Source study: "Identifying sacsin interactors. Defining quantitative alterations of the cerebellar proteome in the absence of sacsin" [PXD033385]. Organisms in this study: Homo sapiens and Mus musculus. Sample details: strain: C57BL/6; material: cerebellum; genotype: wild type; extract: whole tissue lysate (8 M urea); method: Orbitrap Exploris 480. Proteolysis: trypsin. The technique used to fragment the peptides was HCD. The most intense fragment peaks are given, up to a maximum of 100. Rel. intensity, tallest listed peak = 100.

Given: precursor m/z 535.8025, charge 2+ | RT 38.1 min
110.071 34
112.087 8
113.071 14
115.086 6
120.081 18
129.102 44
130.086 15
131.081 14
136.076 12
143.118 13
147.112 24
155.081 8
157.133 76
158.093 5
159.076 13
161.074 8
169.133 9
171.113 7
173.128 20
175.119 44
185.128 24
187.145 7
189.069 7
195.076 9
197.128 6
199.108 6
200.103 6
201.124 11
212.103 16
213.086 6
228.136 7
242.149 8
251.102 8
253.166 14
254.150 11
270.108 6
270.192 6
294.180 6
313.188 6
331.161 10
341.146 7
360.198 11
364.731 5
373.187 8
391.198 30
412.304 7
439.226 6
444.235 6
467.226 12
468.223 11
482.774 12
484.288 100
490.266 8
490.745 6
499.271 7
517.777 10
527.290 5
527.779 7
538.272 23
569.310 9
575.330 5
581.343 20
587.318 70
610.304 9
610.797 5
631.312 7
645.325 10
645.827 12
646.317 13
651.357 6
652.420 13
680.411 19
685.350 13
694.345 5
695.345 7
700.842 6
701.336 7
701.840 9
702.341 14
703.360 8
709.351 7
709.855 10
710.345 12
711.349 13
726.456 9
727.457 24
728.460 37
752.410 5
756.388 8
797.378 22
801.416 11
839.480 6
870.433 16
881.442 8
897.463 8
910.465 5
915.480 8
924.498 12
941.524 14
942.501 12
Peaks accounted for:
imm R-NH3	112.087
imm F	120.081
y1-H2O+	129.102
y1-NH3+	130.086
y1+	147.112
b2-NH3+	253.166
b2+	270.192
y2+	294.180
y3-H2O+	373.187
y3+	391.198
b4+	484.288
y4+	490.266
p-NH3++	527.290
b5+	581.343
y5+	587.318
b6+	680.411
y6+	702.341
y7+	801.416
b8+	924.498
Top candidate: LRVDPVN[Ammonia-loss]FK
Confidence in the match: 90%
Precursor error: -1.5 ppm; Observed mass: 1069.590 Da; Residues whose order the peaks leave open: L1-R2